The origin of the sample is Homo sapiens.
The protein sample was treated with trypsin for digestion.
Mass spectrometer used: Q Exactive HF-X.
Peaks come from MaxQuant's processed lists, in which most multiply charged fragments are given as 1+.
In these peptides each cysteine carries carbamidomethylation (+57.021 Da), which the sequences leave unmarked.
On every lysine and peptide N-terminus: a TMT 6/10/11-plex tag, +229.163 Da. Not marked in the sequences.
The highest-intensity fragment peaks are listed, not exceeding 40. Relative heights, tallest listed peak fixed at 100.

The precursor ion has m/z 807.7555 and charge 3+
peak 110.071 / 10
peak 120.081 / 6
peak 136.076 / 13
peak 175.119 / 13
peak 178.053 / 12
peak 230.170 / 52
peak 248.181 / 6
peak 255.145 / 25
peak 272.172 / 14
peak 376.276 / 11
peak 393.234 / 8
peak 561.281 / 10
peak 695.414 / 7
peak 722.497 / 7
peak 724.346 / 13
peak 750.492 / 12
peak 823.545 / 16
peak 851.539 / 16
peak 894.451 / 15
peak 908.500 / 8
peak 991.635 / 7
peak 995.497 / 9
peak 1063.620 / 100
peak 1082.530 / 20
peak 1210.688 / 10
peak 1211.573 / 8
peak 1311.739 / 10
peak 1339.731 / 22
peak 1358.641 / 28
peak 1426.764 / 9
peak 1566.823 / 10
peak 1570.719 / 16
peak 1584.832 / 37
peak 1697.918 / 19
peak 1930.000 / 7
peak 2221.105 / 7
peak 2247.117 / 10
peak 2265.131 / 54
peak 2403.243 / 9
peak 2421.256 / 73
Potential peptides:
* YKTPDFESTGLYSAMPR, 99%
Modifications: only the fixed ones
Elemental formula: C104[13C]8H171N23[15N]2O32S
Calculated mass: 2420.2452 Da
Mass error: -0.2 ppm
Explained intensity: 81%
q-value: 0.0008
Source protein: Glycine amidinotransferase, mitochondrial (GATM, P50440)
Position in protein: 153-169
Ions assigned:
175.12 y1
272.17 y2
561.28 y5
724.35 y6
894.45 y8
995.50 y9
1082.53 y10
1211.57 y11
1358.64 y12
1570.72 y14
393.23 b1
750.49 b2
851.54 b3
1063.62 b5
1210.69 b6
1339.73 b7
1426.76 b8
1584.83 b10
1697.92 b11
255.15 y2-NH3
1566.82 b10-H2O
1930.00 b13-H2O
722.50 a2
823.55 a3
1311.74 a7
2421.26 prec
120.08 imm(F)
136.08 imm(Y)
230.17 whole tag